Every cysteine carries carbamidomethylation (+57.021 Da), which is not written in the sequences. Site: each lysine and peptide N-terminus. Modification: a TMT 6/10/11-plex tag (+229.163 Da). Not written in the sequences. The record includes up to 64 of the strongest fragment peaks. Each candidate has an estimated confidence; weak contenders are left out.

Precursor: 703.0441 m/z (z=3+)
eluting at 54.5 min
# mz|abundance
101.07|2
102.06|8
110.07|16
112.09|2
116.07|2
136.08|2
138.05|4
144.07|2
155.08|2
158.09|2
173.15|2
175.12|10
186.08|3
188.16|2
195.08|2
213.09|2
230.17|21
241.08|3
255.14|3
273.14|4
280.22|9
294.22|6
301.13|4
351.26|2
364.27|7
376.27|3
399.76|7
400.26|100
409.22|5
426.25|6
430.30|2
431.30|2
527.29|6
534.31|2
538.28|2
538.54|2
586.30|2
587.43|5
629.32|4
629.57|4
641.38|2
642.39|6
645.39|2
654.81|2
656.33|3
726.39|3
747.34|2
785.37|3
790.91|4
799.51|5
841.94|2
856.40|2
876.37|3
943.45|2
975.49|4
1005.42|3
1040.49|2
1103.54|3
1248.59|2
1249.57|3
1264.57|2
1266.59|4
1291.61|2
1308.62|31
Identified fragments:
400.26	b_3²⁺
1308.62	y_14
230.17	whole tag
175.12	y_1
102.06	immonium E
294.22	b_1²⁺
527.29	y_5
426.25	y_4
799.51	b_3
587.43	b_1
409.22	y_4-NH3
790.91	b_12²⁺
255.14	y_2-NH3
726.39	b_11²⁺
785.37	y_7
656.33	y_6
1040.49	y_10
213.09	int. PD
654.81	y_14²⁺
158.09	y_1-NH3
534.31	b_7²⁺
943.45	y_9
856.40	y_8
1291.61	y_14-NH3
155.08	int. PG
112.09	immonium R-NH3
Shortlist:
* KPDPGGGPSAEETPGPR (0.99)
Formula: C85[13C]8H149N23[15N]2O30
Calculated mass: 2106.1111 Da
Explained intensity: 64%
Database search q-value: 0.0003
Observed mass: 2106.110 Da
Order not shown by the fragments: P2-D3, P4-G7, P14-P16

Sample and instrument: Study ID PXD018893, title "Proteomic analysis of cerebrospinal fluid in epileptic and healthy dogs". The biological material was derived from Canis lupus familiaris. Sample details: material: cerebrospinal fluid. The sample was digested using trypsin. The mass spectrometer used for acquisition was Q Exactive Plus.